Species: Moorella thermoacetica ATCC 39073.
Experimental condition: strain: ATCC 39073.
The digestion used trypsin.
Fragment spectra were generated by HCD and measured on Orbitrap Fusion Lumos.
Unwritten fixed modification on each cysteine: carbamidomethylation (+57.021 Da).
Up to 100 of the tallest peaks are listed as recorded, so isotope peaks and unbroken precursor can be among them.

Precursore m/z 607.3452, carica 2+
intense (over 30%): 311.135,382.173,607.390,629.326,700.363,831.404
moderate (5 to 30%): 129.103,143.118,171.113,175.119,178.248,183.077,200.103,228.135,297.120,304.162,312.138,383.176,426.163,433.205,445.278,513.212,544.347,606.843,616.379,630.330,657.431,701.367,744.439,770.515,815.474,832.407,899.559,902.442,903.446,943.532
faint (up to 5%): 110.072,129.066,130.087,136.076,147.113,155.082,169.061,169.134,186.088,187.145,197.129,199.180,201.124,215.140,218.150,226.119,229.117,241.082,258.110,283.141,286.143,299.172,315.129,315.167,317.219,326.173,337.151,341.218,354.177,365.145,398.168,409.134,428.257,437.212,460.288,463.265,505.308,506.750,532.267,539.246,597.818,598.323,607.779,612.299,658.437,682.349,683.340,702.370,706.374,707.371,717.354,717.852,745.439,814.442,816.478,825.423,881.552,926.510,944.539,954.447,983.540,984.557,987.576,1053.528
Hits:
1) EGQEILVQVAK (99%)
Elemental formula: C53H92N14O18 | Theoretical neutral mass: 1212.6714 Da | Mass error: +3.7 ppm | Share of listed intensity explained: 13% | Cleavages seen: 8 of 10 | Measured neutral mass: 1212.676 Da | Order taken from the database: E1-Q3
Annotation:
657.431 y6+
297.120 b3-H2O+
544.347 y5+
426.163 b4-H2O+
770.515 y7+
899.559 y8+
445.278 y4+
129.103 y1-H2O+
147.113 y1+
218.150 y2+
201.124 y2-NH3+
169.061 b2-H2O+
317.219 y3+
130.087 y1-NH3+
315.129 b3+
505.308 y9-H2O++
658.437 y6+ isotope
539.246 b5-H2O+
881.552 y8-H2O+